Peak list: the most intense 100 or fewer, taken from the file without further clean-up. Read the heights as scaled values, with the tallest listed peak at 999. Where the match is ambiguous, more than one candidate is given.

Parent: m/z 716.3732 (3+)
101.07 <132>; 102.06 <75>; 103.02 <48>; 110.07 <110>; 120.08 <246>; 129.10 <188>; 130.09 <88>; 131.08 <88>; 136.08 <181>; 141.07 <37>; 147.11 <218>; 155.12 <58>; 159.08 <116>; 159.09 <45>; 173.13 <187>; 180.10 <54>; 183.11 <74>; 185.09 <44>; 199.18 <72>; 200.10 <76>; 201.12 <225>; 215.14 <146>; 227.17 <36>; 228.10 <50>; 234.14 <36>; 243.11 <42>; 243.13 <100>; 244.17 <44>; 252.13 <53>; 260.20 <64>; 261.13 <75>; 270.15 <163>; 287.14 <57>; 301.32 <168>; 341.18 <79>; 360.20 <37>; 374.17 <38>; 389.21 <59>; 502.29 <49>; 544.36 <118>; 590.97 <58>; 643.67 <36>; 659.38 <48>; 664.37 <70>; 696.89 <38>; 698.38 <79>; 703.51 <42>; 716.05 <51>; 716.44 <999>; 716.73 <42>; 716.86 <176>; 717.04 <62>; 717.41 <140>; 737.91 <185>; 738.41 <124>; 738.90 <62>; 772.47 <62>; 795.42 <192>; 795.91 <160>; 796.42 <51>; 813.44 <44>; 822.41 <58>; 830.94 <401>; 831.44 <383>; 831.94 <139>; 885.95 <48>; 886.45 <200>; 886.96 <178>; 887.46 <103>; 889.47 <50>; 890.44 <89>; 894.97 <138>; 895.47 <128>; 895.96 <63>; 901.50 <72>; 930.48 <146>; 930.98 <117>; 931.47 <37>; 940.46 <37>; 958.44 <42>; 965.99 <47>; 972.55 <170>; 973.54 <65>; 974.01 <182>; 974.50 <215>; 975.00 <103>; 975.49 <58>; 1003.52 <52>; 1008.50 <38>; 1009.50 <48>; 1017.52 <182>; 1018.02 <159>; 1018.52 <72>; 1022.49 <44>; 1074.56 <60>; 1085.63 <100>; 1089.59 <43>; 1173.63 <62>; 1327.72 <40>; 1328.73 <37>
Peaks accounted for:
y1: 147.11
y2: 260.20
y4: 544.36
y5: 659.38
y6: 772.47
y7: 901.50
y8: 972.55
y9: 1085.63
y11: 1327.72
y11 2+: 664.37
y12 2+: 737.91
y13 2+: 795.42
y14 2+: 830.94
y15 2+: 894.97
y16 2+: 930.48
y17 2+: 974.01
y18 2+: 1017.52
b2: 201.12
y1-H2O: 129.10
y1-NH3: 130.09
y15-H2O 2+: 885.95
y15-NH3 2+: 886.45
b2-H2O: 183.11
b3-H2O: 270.15
b4-H2O: 341.18
a2: 173.13
int. SA-CO: 131.08
int. SA-H2O: 141.07
int. SA: 159.08
int. AQ: 200.10
int. EL-CO: 215.14
int. NQ: 243.11
int. EL: 243.13
int. SAQ: 287.14
int. SSAQ: 374.17
immonium Q: 101.07
immonium E: 102.06
immonium F: 120.08
y12 2+ M+1: 738.41
y13 2+ M+1: 795.91
y13 2+ M+2: 796.42
y14 2+ M+1: 831.44
y14 2+ M+2: 831.94
y15-NH3 2+ M+1: 886.96
y15-NH3 2+ M+2: 887.46
y15 2+ M+1: 895.47
y16 2+ M+1: 930.98
y18 2+ M+1: 1018.02
y18 2+ M+2: 1018.52
y11 M+1: 1328.73
Proposed sequence: LSSAQADFNQLAELDRQIK - high
Molecular formula: C92H151N27O32 | Calculated monoisotopic mass: 2146.1018 Da | Backbone bonds with an ion: 16 of 18 | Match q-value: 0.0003 | Organism: Mus musculus

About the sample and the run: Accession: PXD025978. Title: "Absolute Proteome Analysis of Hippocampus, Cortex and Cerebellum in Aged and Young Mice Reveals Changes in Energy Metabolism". Taxon: Mus musculus. The sample: strain: C57BL/10J; extract: SDS lysate, MED FASP LysC and trypsin digest. Digestion: trypsin. Run on Q Exactive HF, fragmented with HCD.